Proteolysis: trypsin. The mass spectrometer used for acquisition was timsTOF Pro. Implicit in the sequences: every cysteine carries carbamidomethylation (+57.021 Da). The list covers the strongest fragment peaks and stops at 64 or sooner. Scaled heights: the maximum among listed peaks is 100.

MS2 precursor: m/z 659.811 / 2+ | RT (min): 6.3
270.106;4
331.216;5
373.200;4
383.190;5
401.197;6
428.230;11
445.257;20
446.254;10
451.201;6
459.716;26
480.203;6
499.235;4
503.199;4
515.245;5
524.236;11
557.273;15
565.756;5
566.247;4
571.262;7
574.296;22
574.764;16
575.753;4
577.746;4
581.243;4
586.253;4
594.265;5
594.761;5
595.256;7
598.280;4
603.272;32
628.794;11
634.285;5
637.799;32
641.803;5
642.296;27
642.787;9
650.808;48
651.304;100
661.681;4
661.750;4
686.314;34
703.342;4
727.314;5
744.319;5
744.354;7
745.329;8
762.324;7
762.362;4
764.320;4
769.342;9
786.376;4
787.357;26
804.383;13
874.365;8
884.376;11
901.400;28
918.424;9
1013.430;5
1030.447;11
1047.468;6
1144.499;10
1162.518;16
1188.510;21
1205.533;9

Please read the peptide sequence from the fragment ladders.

The precursor sits at m/z 659.811 with charge 2+, so the neutral mass is 1317.607 Da.

y series, read from the C-terminus, beginning at water plus a proton (19.018):
y2 331.216: +312.198 = perhaps R + R
y3 445.257: +114.041 = N
y4 574.296: +129.039 = E
y5 703.342: +129.046 = E
y6 804.383: +101.041 = T
y7 918.424: +114.041 = N
y8 1047.468: +129.044 = E
y10 1205.533: +158.065 = maybe A + S, or G + T; order not shown
Intact peptide (MH+) less the final y ion: 113.08 = L/I

Take a proton (1.007) as the start and read the b series from the N-terminus:
b? 401.197: +400.190 = residues left unassigned
b? 515.245: +114.048 = N
b? 745.329: +230.084 = maybe E + T; order not shown
b? 874.365: +129.036 = E
b? 1144.499: +270.134 = maybe N + R; order not shown
Spacing between the final b ion and MH+ minus water: 156.11 = R

Joining the ladders at b 1144.499 and y 331.216: 156.09 = R

So far the sequence reads L<158.065>ENTEENRR, with masses in place of the unread parts. Mass does not tell L from I, so L stands for either.

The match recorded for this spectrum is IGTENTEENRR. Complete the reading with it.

Gap 158.065 -> GT (158.069)
Its calculated mass is 1317.627 Da, and the precursor gives 1317.607.

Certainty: 99%
Peak labels:
| m/z | ion |
|---|---|
| 331.216 | y(2)+ |
| 373.200 | a(4)+ |
| 383.190 | b(4)-H2O+ |
| 401.197 | b(4)+ |
| 428.230 | y(3)-NH3+ |
| 445.257 | y(3)+ |
| 451.201 | y(7)-NH3++ |
| 459.716 | y(7)++ |
| 515.245 | b(5)+ |
| 524.236 | y(8)++ |
| 557.273 | y(4)-NH3+ |
| 565.756 | y(9)-H2O++ |
| 566.247 | y(9)-NH3++ |
| 574.296 | y(4)+ |
| 574.764 | y(9)++ |
| 594.265 | y(10)-H2O++ |
| 594.761 | y(10)-NH3++ |
| 598.280 | b(6)-H2O+ |
| 603.272 | y(10)++ |
| 650.808 | precursor-H2O++ |
| 651.304 | precursor-NH3++ |
| 686.314 | y(5)-NH3+ |
| 703.342 | y(5)+ |
| 727.314 | b(7)-H2O+ |
| 745.329 | b(7)+ |
| 786.376 | y(6)-H2O+ |
| 787.357 | y(6)-NH3+ |
| 804.383 | y(6)+ |
| 874.365 | b(8)+ |
| 901.400 | y(7)-NH3+ |
| 918.424 | y(7)+ |
| 1030.447 | y(8)-NH3+ |
| 1047.468 | y(8)+ |
| 1144.499 | b(10)+ |
| 1188.510 | y(10)-NH3+ |
| 1205.533 | y(10)+ |